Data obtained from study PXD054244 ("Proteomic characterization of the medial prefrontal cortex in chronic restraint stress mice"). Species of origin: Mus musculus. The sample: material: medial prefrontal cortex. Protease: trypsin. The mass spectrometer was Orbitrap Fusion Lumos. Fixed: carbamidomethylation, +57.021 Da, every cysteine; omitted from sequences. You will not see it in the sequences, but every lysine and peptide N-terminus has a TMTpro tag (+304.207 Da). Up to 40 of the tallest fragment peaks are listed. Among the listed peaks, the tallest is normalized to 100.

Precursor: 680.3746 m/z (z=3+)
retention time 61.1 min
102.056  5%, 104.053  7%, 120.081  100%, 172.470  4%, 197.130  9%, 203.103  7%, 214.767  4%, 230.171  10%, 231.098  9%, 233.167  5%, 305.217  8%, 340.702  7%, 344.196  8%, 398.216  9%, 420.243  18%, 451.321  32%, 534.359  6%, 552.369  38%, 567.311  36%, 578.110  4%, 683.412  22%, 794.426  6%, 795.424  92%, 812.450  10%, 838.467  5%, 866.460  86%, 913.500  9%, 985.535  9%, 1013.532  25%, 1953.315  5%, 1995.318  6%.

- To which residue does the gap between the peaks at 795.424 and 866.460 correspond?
  The separation is 71.036, consistent with alanine (A) at residue mass 71.037.

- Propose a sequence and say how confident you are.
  {"DFIDAFLTEMTK": "firm"}

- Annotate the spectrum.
  102.056 Imm-E
104.053 Imm-M
120.081 Imm-F
203.103 int(TE-28)
231.098 int(TE)
305.217 intact tag
398.216 y4-17(2+)
420.243 b1
451.321 y1
534.359 y2-18
552.369 y2
567.311 b2
683.412 y3
795.424 b4
812.450 y4
838.467 a5
866.460 b5
913.500 y5
985.535 a6
1013.532 b6

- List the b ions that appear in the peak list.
  b1, b2, b4, b5 and b6.